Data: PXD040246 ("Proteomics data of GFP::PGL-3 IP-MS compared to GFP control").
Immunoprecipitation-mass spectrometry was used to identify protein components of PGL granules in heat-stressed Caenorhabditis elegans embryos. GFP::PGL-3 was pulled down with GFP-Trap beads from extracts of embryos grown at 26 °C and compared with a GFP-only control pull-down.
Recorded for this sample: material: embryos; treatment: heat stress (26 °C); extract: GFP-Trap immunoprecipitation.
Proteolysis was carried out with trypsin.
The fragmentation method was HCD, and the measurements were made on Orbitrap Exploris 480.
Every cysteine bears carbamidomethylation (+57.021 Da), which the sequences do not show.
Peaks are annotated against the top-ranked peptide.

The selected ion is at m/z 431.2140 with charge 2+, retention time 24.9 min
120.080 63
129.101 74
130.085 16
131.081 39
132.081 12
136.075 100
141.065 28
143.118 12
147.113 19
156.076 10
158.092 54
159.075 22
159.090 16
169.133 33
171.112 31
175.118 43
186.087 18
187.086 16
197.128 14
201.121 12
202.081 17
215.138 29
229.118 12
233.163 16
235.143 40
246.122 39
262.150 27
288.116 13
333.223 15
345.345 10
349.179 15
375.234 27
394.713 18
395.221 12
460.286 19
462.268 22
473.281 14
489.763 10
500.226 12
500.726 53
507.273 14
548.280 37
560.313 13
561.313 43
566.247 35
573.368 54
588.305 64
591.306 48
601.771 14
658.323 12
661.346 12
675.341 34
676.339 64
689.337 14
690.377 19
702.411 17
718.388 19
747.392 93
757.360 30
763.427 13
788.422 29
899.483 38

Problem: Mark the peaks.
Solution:
ion	m/z
y1 +R	175.118
y2 +S	262.150
y3 +I	375.234
y4 +W	561.313
y5 +D	676.339
b2 +NA	186.087
y5-H2O	658.323
a2	158.092
immonium W	159.090

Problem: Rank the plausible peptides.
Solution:
* NADWISR [secure]

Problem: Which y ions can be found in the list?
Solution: y1, y2, y3, y4 and y5.

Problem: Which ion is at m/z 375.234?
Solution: For m/z 375.234, the assignment is y3: the last 3 residues (ISR), charge 1+.